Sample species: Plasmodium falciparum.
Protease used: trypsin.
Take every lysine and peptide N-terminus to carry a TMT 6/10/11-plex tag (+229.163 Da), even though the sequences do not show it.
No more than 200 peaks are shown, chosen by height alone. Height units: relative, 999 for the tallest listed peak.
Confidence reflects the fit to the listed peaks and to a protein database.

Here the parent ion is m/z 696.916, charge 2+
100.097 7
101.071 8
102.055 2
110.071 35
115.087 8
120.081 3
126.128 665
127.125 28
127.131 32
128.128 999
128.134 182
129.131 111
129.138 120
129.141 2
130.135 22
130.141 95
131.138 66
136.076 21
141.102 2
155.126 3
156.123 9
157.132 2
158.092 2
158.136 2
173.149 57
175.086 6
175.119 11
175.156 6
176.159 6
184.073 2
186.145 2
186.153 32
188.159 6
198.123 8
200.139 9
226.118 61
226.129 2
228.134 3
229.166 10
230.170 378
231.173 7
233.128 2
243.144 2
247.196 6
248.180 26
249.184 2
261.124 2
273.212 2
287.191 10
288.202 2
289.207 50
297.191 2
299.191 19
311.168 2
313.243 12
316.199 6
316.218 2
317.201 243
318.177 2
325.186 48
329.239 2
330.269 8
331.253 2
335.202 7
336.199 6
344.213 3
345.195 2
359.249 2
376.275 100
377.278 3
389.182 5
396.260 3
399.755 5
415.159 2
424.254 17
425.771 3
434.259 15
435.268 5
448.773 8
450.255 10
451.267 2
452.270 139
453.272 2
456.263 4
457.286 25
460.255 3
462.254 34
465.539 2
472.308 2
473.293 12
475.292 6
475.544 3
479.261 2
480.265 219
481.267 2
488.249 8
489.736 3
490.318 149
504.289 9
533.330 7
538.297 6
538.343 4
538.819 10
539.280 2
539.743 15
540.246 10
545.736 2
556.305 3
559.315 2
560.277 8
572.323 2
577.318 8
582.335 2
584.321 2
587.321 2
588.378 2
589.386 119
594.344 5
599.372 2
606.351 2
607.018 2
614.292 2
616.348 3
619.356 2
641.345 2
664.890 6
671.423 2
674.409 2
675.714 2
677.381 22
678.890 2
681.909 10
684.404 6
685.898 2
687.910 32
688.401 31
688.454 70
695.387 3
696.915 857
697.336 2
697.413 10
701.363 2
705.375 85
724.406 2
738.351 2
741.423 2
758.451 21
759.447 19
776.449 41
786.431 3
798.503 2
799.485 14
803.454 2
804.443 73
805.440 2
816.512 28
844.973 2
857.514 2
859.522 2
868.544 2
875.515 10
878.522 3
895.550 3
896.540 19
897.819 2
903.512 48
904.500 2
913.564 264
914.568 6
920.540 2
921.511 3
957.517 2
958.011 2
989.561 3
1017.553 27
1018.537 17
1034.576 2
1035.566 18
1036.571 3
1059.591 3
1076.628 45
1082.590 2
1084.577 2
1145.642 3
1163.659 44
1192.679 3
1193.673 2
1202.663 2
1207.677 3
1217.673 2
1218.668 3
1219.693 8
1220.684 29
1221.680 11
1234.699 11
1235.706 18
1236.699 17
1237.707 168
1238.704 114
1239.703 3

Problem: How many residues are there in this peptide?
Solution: The peptide is 8 residues long.

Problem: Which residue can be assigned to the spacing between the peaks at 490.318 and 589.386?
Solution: The gap is 99.068, which matches valine (V), residue mass 99.068.

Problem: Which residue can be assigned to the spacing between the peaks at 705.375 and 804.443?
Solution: Gap: 99.068 | Match: valine (V) | Residue mass: 99.068

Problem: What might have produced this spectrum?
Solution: SYPQVVNK
Estimated probability: 99%

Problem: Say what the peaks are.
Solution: 101.071 (imm(Q)), 126.128 (reporter), 127.125 (reporter), 127.131 (reporter), 128.128 (reporter), 128.134 (reporter), 129.131 (reporter), 129.138 (reporter), 129.141 (reporter), 130.135 (reporter), 130.141 (reporter), 131.138 (reporter), 136.076 (imm(Y)), 198.123 (internal PQ-CO), 200.139 (internal QV-CO), 226.118 (internal PQ), 228.134 (internal QV), 230.170 (cleaved tag), 231.173 (cleaved tag 13C), 233.128 (internal YP-CO), 261.124 (internal YP), 289.207 (a1), 317.201 (b1), 325.186 (internal PQV), 359.249 (y1-NH3), 376.275 (y1), 377.278 (y1 13C), 389.182 (internal YPQ), 424.254 (internal PQVV), 448.773 (y6-NH3++), 452.270 (a2), 453.272 (a2 13C), 457.286 (y6++), 462.254 (b2-H2O), 472.308 (y2-H2O), 473.293 (y2-NH3), 480.265 (b2), 481.267 (b2 13C), 488.249 (internal YPQV), 490.318 (y2), 538.297 (internal PQVVN), 538.819 (y7++), 577.318 (b3), 589.386 (y3), 671.423 (y4-NH3), 677.381 (a4), 687.910 (p-H2O++), 688.401 (p-NH3++), 688.454 (y4), 696.915 (p++), 697.413 (p++ 13C), 705.375 (b4), 776.449 (a5), 786.431 (b5-H2O), 799.485 (y5-NH3), 804.443 (b5), 805.440 (b5 13C), 816.512 (y5), 875.515 (a6), 896.540 (y6-NH3), 903.512 (b6), 913.564 (y6), 914.568 (y6 13C), 989.561 (a7), 1017.553 (b7), 1076.628 (y7)

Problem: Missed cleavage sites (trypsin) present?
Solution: None present.